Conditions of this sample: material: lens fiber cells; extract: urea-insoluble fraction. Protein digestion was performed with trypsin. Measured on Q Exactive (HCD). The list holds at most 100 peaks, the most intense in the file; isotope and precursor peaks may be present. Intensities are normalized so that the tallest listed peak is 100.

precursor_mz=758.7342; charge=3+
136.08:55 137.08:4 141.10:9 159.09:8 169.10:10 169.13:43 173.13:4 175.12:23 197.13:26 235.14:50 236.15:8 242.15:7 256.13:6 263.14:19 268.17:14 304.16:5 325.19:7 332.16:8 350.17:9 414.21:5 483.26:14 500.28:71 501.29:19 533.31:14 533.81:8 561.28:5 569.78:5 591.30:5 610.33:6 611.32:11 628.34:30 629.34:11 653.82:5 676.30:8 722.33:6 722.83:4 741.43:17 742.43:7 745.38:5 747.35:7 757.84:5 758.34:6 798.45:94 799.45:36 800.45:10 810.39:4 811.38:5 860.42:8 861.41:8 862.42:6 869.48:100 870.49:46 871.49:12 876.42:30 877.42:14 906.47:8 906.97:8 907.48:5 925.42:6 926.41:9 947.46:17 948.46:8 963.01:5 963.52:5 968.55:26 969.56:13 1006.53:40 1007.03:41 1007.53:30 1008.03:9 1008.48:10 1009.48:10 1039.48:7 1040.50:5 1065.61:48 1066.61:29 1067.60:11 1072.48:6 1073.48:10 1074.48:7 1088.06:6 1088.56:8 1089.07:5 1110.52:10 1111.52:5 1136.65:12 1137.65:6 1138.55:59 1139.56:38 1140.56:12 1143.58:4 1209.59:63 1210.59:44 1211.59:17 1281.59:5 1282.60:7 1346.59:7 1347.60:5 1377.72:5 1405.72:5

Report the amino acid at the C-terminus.
The residue is arginine (R).

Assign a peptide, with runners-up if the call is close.
VYSLFREQDAPVAGLQPVER - near certain, 99%

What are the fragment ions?
869.48 y8; 798.45 y7; 500.28 y4; 1209.59 b10; 1138.55 b9; 136.08 imm. Y; 235.14 a2; 1065.61 y10; 870.49 y8 isotope; 1210.59 b10 isotope; 169.13 PV-CO internal; 1007.03 y18++ isotope; 1006.53 y18++; 1139.56 b9 isotope; 799.45 y7 isotope; 628.34 y5; 1007.53 y18++ 2nd isotope; 1066.61 y10 isotope; 968.55 y9; 197.13 PV internal; 175.12 y1; 501.29 y4 isotope; 263.14 b2; 741.43 y6; 1211.59 b10 2nd isotope; 533.31 y10++; 268.17 APV internal; 483.26 y4-NH3; 969.56 y9 isotope; 1140.56 b9 2nd isotope; 1136.65 y11; 871.49 y8 2nd isotope; 629.34 y5 isotope; 611.32 y5-NH3; 1067.60 y10 2nd isotope; 169.10 AP internal; 800.45 y7 2nd isotope; 1008.03 y18++ 3rd isotope; 141.10 AP-CO internal; 350.17 b3; 906.97 y16++ isotope; 332.16 b3-H2O; 906.47 y16++; 1088.56 y19++ isotope; 533.81 y10++ isotope; 236.15 a2 isotope; 742.43 y6 isotope; 242.15 LQ internal; 325.19 QPV internal; 1088.06 y19++; 1137.65 y11 isotope; 304.16 y2; 569.78 b9++; 1377.72 a12; 1405.72 b12; 1089.07 y19++ 2nd isotope; 561.28 FREQ internal; 907.48 y16++ 2nd isotope; 653.82 b11++; 963.52 y17++ isotope; 963.01 y17++; 137.08 imm. Y isotope

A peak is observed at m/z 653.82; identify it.
Ion b11++ is the peak at m/z 653.82: the first 11 residues (VYSLFREQDAP), charge 2+.

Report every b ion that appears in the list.
b2, b3, b9, b10, b11 and b12.

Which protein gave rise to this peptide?
Latent-transforming growth factor beta-binding protein 2 (LTBP2, Q14767), residues 68 to 87.

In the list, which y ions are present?
y1, y2, y4, y5, y6, y7, y8, y9, y10, y11, y16, y17, y18 and y19.